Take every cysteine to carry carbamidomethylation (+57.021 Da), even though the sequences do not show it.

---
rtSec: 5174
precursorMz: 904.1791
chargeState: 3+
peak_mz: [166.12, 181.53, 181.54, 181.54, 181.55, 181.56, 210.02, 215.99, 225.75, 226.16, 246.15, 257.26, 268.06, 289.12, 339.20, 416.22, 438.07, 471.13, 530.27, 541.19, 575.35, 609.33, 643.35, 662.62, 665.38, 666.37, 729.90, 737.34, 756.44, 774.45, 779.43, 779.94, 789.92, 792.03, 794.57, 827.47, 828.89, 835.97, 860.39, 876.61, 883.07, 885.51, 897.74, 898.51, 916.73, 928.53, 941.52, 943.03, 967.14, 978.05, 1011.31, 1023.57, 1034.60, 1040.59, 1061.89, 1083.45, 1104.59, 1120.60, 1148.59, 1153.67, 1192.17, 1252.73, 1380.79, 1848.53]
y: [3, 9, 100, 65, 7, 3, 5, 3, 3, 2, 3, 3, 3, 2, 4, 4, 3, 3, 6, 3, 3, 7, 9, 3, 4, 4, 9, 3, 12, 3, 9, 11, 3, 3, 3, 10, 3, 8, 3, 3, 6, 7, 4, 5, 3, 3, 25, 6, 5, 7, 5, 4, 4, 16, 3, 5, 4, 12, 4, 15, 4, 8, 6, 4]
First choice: EIIHLLTGENPLQVLVNAIINSGPR - almost certain
Elemental formula: C121H204N34O36
Precursor error: -0.8 ppm
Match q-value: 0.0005
Species: Homo sapiens
Specificity: one end was not made by the enzyme
Stretches of unproven order: E1-N10, S22-R25
Fragment matches: 416.22 y4, 530.27 y5, 643.35 y6, 756.44 y7, 827.47 y8, 941.52 y9, 1040.59 y10, 1153.67 y11, 1252.73 y12, 1380.79 y13, 1120.60 b10, 609.33 b11 2+, 729.90 b13 2+, 779.43 b14 2+, 835.97 b15 2+, 885.51 b16 2+, 978.05 b18 2+, 1034.60 b19 2+, 898.51 p-NH3 3+, 339.20 int. PLQ, 779.94 b14 2+ M+1

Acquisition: The sample comes from Homo sapiens. Recorded for this sample: treatment: in situ SDA crosslinking with UV; fraction: SEC fraction 5. Cleaved with trypsin. Recorded on Orbitrap Eclipse.